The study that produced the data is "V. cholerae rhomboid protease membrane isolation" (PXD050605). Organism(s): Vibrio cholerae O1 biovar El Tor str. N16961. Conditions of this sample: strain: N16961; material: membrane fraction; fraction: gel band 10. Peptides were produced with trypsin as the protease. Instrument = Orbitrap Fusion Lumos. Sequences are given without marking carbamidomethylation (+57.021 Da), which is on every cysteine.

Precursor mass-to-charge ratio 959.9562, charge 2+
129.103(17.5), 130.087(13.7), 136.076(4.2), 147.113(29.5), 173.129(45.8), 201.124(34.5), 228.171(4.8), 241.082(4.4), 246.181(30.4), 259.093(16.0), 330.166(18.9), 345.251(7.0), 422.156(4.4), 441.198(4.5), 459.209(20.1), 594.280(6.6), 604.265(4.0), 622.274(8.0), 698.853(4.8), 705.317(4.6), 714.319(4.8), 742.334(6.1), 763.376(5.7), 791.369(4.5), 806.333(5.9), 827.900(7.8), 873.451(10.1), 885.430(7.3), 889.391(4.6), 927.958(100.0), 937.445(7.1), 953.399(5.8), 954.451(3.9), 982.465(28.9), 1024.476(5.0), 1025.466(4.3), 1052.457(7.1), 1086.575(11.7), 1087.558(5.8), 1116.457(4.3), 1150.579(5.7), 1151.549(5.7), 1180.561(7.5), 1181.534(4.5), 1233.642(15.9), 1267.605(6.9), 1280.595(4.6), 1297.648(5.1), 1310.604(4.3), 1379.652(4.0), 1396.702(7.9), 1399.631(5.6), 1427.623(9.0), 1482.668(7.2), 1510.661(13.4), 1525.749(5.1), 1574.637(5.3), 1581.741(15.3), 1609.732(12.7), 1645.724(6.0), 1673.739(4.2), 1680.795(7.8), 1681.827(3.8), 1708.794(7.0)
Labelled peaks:
y1: 147.113
y2: 246.181
y3: 345.251
y8: 937.445
y10: 1150.579
y11: 1297.648
b2: 201.124
b3: 330.166
b4: 459.209
b5: 622.274
b8: 982.465
b10: 1180.561
b11: 1267.605
b12: 1427.623
b12++: 714.319
b14: 1673.739
y1-H2O: 129.103
y1-NH3: 130.087
y2-H2O: 228.171
y8-CH4SO: 873.451
y10-CH4SO: 1086.575
y11-CH4SO: 1233.642
y12-CH4SO: 1396.702
y13-CH4SO: 1525.749
b4-H2O: 441.198
b5-H2O: 604.265
b12-H2O++: 705.317
b13-CH4SO: 1510.661
b14-CH4SO: 1609.732
b15-CH4SO: 1708.794
a2: 173.129
a5: 594.280
a12: 1399.631
prec-CH4SO++: 927.958
EE-H2O internal: 241.082
EE internal: 259.093
EEY internal: 422.156
immonium Y: 136.076
Proposed sequence: SLEEYFGRPTSCM(+15.99)VVK
P(correct): 0.99
Elemental formula: C83H131N21O27S2 | Theoretical neutral mass: 1917.8965 Da | Error: +0.7 ppm | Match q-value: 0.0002 | Neutral mass: 1917.898 Da | Residues whose order the peaks leave open: S1-L2, G7-R8, P9-T10